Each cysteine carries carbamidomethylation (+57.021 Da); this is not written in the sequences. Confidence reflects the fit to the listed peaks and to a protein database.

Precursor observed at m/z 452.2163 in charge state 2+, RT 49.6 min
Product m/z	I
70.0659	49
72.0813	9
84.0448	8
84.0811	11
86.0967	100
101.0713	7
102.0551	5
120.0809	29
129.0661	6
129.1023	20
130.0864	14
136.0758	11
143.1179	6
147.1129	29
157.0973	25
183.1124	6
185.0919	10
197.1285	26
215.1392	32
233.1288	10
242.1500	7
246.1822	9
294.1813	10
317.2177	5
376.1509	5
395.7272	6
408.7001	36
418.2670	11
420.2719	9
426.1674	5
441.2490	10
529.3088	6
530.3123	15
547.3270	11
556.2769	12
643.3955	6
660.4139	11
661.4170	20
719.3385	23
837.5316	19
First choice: SPYDFFK
Match confidence: 0.99
Alternative assignments: none found
Modified residues: none
Chemical formula: C45H58N8O12
Precursor mass error: +0.7 ppm
Explained intensity: 46%
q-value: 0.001
From protein: RNA polymerase II subunit A C-terminal domain phosphatase (SMACR_08633, A0A8S8ZGJ3)
Location: 314-320
Cleavage: one end was not made by the enzyme
Stretches of unproven order: none
Fragment annotation:
70.0659  immonium P
84.0811  immonium K-NH3
120.0809  immonium F
129.1023  y(1)-H2O
130.0864  y(1)-NH3
136.0758  immonium Y
147.1129  y(1)
157.0973  a(2)
185.0919  b(2)
294.1813  y(2)
376.1509  internal PYD
408.7001  y(6)++
426.1674  internal YDF
441.2490  y(3)
556.2769  y(4)
719.3385  y(5)

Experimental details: The sample was taken from Sordaria macrospora. Sample conditions: strain: R19027 (wild type); genotype: wild type; genome: PRJNA391581; material: mycelium; time: 7 days; medium: BMM liquid medium; method: trypsin digestion, pH 8. Protein cleavage by trypsin.